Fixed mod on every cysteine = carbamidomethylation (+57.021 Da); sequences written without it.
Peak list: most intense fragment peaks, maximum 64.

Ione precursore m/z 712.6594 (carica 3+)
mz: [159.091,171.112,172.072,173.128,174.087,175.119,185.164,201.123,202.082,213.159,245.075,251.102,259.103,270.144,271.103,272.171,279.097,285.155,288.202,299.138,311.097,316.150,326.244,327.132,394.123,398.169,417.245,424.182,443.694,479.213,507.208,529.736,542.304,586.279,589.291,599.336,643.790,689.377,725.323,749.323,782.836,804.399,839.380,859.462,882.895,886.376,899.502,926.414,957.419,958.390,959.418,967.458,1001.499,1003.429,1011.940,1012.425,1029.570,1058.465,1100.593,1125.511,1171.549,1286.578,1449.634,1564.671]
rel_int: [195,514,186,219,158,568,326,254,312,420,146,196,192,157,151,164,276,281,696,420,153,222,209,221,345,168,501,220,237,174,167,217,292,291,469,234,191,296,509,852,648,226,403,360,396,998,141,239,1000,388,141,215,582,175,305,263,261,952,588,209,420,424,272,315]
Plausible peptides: {"IGNSSLDYDLTAHCGDELR": "very high"}
Theoretical neutral mass: 2134.9589 Da; Explained intensity: 68%; Bonds covered: 17 of 18; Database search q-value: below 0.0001; From protein: Thioesterase family protein (SPO0786, Q5LVB6); Location: 82-100; Order taken from the database: G15-D16
Marked peaks: 175.119: y1, 288.202: y2, 417.245: y3, 589.291: y5, 749.323: y6, 886.376: y7, 443.694: y7²⁺, 957.419: y8, 479.213: y8²⁺, 1058.465: y9, 529.736: y9²⁺, 1171.549: y10, 586.279: y10²⁺, 1286.578: y11, 643.790: y11²⁺, 1449.634: y12, 725.323: y12²⁺, 1564.671: y13, 782.836: y13²⁺, 839.380: y14²⁺, 882.895: y15²⁺, 926.414: y16²⁺, 1011.940: y18²⁺, 171.112: b2, 285.155: b3, 1003.429: y18-NH3²⁺, 172.072: internal GN, 173.128: internal SL-CO, 174.087: internal NS-CO, 201.123: internal SL, 202.082: internal NS, 245.075: internal DE, 251.102: internal DY-CO, 259.103: internal GNS, 279.097: internal DY, 316.150: internal SLD, 394.123: internal DYD, 507.208: internal LDYD

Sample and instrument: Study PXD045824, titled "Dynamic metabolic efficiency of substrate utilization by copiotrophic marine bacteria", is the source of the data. Organisms in this study: Alteromonas macleodii and Ruegeria pomeroyi DSS-3. Conditions of this sample: strain: DSS-3; material: cells; medium: acetate. The protease used was trypsin. The instrument in this experiment was Orbitrap Fusion.